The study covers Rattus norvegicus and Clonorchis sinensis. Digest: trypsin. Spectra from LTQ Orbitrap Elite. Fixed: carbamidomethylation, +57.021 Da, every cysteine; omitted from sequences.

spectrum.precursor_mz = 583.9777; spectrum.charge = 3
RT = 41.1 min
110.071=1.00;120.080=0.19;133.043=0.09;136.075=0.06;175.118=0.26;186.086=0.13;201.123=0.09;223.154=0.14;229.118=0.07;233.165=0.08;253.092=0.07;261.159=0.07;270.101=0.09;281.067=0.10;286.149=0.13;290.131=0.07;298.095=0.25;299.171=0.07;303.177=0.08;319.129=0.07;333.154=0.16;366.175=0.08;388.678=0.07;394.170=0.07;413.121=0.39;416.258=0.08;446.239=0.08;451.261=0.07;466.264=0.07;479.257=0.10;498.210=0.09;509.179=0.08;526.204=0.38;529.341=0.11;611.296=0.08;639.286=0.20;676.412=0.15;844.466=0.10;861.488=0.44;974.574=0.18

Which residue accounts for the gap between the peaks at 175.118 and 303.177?
Here the gap is 128.059, a match for glutamine (Q) with its residue mass of 128.059.

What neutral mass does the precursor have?
1748.911 Da; that is (m/z − 1.00728) times 3.

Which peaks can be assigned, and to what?
175.12 -> y1, 303.18 -> y2, 416.26 -> y3, 529.34 -> y4, 676.41 -> y5, 861.49 -> y7, 974.57 -> y8, 298.10 -> b2, 413.12 -> b3, 526.20 -> b4, 639.29 -> b5, 388.68 -> b6²⁺, 611.30 -> b10²⁺, 286.15 -> y2-NH3, 844.47 -> y7-NH3, 133.04 -> a1, 270.10 -> a2, 498.21 -> a4, 186.09 -> int. GQ, 201.12 -> int. DL-CO, 229.12 -> int. DL, 233.17 -> int. FL-CO, 253.09 -> int. HD, 261.16 -> int. FL, 299.17 -> int. IGQ, 333.15 -> int. GQF, 366.18 -> int. HDL, 446.24 -> int. IGQF, 479.26 -> int. HDLL, 110.07 -> imm H, 120.08 -> imm F

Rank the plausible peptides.
CHDLLHIGQFLIQR
P(correct): 0.99